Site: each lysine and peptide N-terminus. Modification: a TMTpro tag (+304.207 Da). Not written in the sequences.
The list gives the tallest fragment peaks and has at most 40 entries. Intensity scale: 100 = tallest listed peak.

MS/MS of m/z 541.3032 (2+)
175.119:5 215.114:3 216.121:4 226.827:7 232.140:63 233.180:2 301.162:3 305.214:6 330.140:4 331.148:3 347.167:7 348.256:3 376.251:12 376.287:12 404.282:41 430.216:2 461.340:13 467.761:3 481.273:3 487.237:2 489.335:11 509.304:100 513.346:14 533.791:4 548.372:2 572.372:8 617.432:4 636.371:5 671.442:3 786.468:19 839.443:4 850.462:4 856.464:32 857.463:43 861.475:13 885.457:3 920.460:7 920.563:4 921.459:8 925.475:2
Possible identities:
  AIM[+15.9949]VN[+0.9840]GR [confident]
Mods: oxidation on M3 and deamidation on N5 | Formula: C39[13C]7H81N11[15N]2O14S | Calculated monoisotopic mass: 1080.5922 Da | Bonds covered: 6 of 6 | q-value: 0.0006 | Neutral mass: 1080.592 Da | Order taken from the database: none
Matched peaks:
y1 175.12
y2-NH3 215.11
y2 232.14
intact tag 305.21
y3-NH3 330.14
y3 347.17
a1 348.26
b1 376.25
a2 461.34
b2 489.34
parent-CH4SO^2 509.30
b3-CH4SO 572.37
b3 636.37
b4-CH4SO 671.44
b5-CH4SO 786.47
b5 850.46

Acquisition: Digestion: trypsin. Mass spectrometer: Orbitrap Fusion Lumos.